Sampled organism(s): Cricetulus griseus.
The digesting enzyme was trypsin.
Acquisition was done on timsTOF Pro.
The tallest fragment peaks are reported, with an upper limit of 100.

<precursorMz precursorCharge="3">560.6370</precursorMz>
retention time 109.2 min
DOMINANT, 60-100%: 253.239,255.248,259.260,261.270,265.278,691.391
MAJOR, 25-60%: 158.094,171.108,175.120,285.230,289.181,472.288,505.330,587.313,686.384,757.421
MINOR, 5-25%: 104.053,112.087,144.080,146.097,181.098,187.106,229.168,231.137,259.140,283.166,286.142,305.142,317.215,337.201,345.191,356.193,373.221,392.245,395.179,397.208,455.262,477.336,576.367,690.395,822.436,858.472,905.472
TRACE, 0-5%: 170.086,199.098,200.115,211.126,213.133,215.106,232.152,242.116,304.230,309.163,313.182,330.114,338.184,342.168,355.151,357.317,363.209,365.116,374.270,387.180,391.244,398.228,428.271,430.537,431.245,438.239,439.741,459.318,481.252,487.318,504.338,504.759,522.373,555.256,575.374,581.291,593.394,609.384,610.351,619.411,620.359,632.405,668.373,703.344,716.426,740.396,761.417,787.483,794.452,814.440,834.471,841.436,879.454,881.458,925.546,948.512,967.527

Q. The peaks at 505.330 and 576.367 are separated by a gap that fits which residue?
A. Observed difference: 71.037. Matching residue: alanine (A). Residue mass: 71.037.

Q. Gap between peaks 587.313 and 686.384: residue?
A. Measured gap 99.071 versus residue mass 99.068: a match to valine (V).

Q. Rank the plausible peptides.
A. [TMTpro]-SLADMTAVDVPTR
Confidence: 99%
Other contenders: none

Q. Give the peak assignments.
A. 104.053 [imm. M], 112.087 [imm. R-NH3], 158.094 [y1-NH3], 175.120 [y1], 259.140 [y2-NH3], 286.142 [internal AVD], 356.193 [y3-NH3], 373.221 [y3], 392.245 [b1], 455.262 [y4-NH3], 472.288 [y4], 477.336 [a2], 487.318 [b2-H2O], 505.330 [b2], 576.367 [b3], 587.313 [y5], 668.373 [y6-H2O], 686.384 [y6], 691.391 [b4], 740.396 [y7-NH3], 757.421 [y7], 822.436 [b5], 841.436 [y8-NH3], 858.472 [y8], 905.472 [b6-H2O]